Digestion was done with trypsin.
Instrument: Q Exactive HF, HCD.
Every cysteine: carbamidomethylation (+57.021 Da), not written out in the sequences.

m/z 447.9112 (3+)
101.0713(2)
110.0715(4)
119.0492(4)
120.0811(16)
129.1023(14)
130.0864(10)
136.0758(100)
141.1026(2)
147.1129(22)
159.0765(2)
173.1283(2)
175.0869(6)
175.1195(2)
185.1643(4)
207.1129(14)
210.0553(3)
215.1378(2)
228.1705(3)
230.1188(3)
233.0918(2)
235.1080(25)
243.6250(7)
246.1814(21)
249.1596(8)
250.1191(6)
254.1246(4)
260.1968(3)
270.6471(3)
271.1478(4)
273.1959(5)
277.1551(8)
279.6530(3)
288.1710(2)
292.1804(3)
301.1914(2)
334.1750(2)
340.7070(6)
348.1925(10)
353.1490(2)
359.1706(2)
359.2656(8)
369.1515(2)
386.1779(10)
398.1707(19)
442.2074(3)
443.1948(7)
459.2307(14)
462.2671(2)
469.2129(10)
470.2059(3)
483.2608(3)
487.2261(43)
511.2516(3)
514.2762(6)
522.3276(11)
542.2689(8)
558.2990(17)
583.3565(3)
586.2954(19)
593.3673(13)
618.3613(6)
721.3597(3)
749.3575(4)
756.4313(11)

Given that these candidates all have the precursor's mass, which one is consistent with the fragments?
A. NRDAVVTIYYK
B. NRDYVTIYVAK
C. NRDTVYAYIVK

The peptide is NRDTVYAYIVK (C). For the b and y ions, the match counts are 3 for A, 5 for B and 11 for C.

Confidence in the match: 0.99
Explained peaks: 129.1023 is y_1-H2O, 130.0864 is y_1-NH3, 136.0758 is Imm-Y, 147.1129 is y_1, 207.1129 is YA-CO internal, 228.1705 is y_2-H2O, 235.1080 is YA internal, 246.1814 is y_2, 249.1596 is YI-CO internal, 254.1246 is b_2-NH3, 271.1478 is b_2, 277.1551 is YI internal, 334.1750 is VYA internal, 348.1925 is AYI internal, 359.2656 is y_3, 369.1515 is b_3-NH3, 386.1779 is b_3, 398.1707 is YAY internal, 459.2307 is a_4, 469.2129 is b_4-H2O, 487.2261 is b_4, 511.2516 is YAYI internal, 522.3276 is y_4, 558.2990 is a_5, 586.2954 is b_5, 593.3673 is y_5, 721.3597 is a_6, 749.3575 is b_6, 756.4313 is y_6